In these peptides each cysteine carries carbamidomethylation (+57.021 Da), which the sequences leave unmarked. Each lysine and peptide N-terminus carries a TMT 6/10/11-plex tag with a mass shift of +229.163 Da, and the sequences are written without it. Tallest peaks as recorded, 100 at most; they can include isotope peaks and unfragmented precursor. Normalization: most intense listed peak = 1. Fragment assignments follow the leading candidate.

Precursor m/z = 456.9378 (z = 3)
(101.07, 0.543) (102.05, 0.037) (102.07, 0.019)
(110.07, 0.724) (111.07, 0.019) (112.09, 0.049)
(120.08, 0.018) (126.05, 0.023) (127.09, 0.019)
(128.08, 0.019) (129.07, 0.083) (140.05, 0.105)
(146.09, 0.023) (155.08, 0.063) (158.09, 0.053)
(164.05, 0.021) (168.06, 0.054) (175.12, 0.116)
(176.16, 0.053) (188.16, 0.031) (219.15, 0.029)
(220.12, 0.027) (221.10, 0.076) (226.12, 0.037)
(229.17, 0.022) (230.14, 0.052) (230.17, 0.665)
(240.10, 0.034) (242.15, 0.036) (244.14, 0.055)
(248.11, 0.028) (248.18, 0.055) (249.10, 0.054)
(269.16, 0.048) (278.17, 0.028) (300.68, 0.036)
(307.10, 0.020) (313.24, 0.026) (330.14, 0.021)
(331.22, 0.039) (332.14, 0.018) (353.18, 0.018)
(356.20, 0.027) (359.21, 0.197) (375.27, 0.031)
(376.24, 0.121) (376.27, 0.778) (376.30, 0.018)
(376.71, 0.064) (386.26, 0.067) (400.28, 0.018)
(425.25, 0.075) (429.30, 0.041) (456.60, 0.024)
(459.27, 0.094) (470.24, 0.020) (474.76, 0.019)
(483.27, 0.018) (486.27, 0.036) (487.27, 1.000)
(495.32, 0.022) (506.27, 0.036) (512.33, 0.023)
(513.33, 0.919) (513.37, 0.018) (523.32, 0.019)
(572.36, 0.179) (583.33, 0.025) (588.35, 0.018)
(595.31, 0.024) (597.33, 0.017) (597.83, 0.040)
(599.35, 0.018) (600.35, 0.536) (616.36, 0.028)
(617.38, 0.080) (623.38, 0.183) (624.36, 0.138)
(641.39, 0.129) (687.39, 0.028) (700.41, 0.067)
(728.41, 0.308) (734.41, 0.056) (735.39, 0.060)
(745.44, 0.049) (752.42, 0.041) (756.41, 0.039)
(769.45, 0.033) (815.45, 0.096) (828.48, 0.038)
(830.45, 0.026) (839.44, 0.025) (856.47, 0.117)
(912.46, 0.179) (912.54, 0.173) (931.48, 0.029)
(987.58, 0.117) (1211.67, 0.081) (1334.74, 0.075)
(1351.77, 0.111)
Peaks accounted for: y1 376.27; y2 513.33; y3 641.39; y4 769.45; b1 359.21; b2 487.27; b3 600.35; b4 728.41; b5 856.47; y2-H2O 495.32; y3-H2O 623.38; y3-NH3 624.36; y4-NH3 752.42; y4-NH3²⁺ 376.71; b2-NH3 470.24; b3-NH3 583.33; b5-NH3 839.44; a1 331.22; a2 459.27; a3 572.36; a4 700.41; a5 828.48; internal-QL 242.15; imm. Q 101.07; imm. E 102.05; imm. H 110.07; whole tag 230.17; imm. Q 13C 102.07; imm. H 13C 111.07
Leading candidate: EQLQQHK
Est. probability: 98%
Modified residues: only the fixed ones
Molecular formula: C54[13C]8H103N15[15N]2O17
Theoretical neutral mass: 1367.7927 Da
Cleavages seen: 6 of 6
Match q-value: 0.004
Source protein: Histidine kinase/HSP90-like ATPase domain-containing protein (NEMVEDRAFT_v1g181671, A7RT97)
Position in protein: 465-471
Protein's organism: Nematostella vectensis
Order taken from the database: none

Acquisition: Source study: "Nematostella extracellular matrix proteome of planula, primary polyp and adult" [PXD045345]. This sample is of Nematostella vectensis origin. Sample details: material: decellularized mesoglea (extracellular matrix). Cleaved with trypsin. The experiment used Q Exactive as its mass spectrometer.